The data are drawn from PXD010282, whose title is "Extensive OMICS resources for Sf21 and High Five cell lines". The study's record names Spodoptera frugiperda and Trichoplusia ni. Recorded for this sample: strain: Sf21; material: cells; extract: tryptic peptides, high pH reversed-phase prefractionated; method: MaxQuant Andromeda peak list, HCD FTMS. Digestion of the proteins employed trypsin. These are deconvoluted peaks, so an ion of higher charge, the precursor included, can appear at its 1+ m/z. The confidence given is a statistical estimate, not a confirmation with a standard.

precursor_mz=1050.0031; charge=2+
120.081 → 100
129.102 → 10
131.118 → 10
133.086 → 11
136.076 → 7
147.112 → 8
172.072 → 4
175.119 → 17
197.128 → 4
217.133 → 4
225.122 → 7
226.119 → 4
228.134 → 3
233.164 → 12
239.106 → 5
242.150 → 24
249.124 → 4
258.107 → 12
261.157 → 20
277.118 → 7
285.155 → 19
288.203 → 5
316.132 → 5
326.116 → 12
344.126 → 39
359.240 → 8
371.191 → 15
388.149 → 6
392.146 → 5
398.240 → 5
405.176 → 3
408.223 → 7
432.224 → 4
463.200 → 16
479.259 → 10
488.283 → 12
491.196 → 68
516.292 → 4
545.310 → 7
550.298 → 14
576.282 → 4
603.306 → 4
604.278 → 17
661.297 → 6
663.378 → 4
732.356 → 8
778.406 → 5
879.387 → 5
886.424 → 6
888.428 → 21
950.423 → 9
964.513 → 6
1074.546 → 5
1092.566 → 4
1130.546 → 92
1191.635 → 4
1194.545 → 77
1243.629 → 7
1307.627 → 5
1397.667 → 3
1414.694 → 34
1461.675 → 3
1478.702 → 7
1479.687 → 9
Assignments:
- 175.119: y1
- 288.203: y2
- 359.240: y3
- 488.283: y4
- 603.306: y5
- 732.356: y6
- 879.387: y7
- 950.423: y8
- 1194.545: y10
- 1307.627: y11
- 1478.702: y13
- 886.424: y8-CH4SO
- 1130.546: y10-CH4SO
- 1243.629: y11-CH4SO
- 1414.694: y13-CH4SO
- 1461.675: y13-NH3
- 888.428: b8-NH3
- 285.155: int(IGN)
- 398.240: int(IGNL)
- 432.224: int(FIGN)
- 463.200: int(PFAM(ox))
- 120.081: imm. F
- 1479.687: y13 M+1
Rank 1: C(cam)SIFIGNLPFAM(ox)EDEALR
Match probability: 99%
Modifications: carbamidomethylation on C1 and oxidation on M12; Molecular formula: C92H143N23O29S2; Mass error: +2.5 ppm; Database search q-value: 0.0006; Measured neutral mass: 2097.992 Da; Residues whose order the peaks leave open: C1-I5, G6-N7, P9-F10